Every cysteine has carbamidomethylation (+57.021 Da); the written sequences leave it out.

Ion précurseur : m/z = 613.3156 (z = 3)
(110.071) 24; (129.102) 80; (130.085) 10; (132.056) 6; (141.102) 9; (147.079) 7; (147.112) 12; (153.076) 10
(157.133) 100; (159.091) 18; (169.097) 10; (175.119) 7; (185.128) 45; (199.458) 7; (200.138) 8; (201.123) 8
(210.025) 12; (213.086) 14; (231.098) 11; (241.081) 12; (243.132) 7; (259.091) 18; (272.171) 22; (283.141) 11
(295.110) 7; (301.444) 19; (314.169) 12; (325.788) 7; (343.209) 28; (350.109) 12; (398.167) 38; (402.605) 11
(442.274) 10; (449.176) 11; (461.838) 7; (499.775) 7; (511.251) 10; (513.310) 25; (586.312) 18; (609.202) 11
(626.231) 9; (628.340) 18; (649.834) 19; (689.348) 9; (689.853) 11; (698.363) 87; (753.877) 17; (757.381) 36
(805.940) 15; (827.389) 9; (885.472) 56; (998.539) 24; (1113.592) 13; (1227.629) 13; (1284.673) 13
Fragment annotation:
175.119	y1
272.171	y2
343.209	y3
442.274	y4
513.310	y5
628.340	y6
757.381	y7
885.472	y8
1113.592	y10
1227.629	y11
649.834	y12++
698.363	y13++
185.128	b2
314.169	b3
689.348	y13-H2O++
689.853	y13-NH3++
753.877	y14-H2O++
157.133	a2
141.102	internal-PA-CO
169.097	internal-PA
231.098	internal-EE-CO
241.081	internal-EE-H2O
243.132	internal-LE
259.091	internal-EE
283.141	internal-PAN
398.167	internal-PAND
511.251	internal-PANDI
Candidate: ALEEPANDIKEDAVAPR (prob. 0.99)
Calculated mass: 1836.9218 Da
Explained intensity: 62%
Backbone bonds with an ion: 14 of 16
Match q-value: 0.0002
Order not fixed by the main ion series: A1-L2, D8-I9

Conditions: Sampled organism(s): Sus scrofa domesticus. The peptides result from digestion with trypsin. MS2 spectra: HCD, acquired on Q Exactive HF.